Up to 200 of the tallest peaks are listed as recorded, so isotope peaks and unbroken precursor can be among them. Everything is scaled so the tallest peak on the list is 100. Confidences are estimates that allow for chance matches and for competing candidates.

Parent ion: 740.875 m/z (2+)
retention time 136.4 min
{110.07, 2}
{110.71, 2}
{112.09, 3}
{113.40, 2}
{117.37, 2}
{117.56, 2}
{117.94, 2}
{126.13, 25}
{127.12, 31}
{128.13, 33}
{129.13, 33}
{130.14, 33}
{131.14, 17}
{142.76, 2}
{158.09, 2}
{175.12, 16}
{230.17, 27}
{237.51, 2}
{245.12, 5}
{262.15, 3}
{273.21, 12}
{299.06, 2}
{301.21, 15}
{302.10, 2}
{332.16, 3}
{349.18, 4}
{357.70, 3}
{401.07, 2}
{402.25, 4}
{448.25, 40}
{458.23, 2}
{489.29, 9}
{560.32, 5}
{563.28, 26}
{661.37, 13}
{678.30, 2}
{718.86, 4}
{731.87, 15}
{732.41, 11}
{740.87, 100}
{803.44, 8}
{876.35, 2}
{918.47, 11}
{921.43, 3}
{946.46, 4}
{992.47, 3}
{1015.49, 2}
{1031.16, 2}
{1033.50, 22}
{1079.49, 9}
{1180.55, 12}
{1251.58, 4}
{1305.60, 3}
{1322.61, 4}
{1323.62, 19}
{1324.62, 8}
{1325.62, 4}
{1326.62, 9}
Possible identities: {"[TMT6plex]-ATSATAAN[Deamidated]DVSSR": "confident, 99%"}
Chemical formula: C56[13C]4H102N17[15N]O25; Explained intensity: 86%; Cleavages seen: 12 of 12; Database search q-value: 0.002; Precursor neutral mass: 1479.735 Da; Order taken from the database: none
What each peak is:
precursor++: 740.87
y4: 448.25
tag reporter: 130.14
tag reporter: 128.13
tag reporter: 129.13
tag reporter: 127.12
tag ion: 230.17
y5: 563.28
tag reporter: 126.13
b9: 1033.50
tag reporter: 131.14
y1: 175.12
precursor-H2O++: 731.87
b1: 301.21
b5: 661.37
y12: 1180.55
a1: 273.21
b8: 918.47
b6: 732.41
y11: 1079.49
b3: 489.29
b7: 803.44
b4: 560.32
y2-NH3: 245.12
y3: 349.18
b2: 402.25
y10: 992.47
y9: 921.43
y2: 262.15
R-NH3 immonium: 112.09
y3-NH3: 332.16
y6: 678.30
y1-NH3: 158.09
b9-H2O: 1015.49
int AN[Deamidated]D: 302.10

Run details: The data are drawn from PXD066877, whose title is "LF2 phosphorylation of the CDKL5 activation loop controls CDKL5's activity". This sample is of Chlamydomonas reinhardtii origin. Conditions of this sample: method: TMT 6-plex, Q Exactive Plus. Cleaved with trypsin. The fragmentation method was HCD.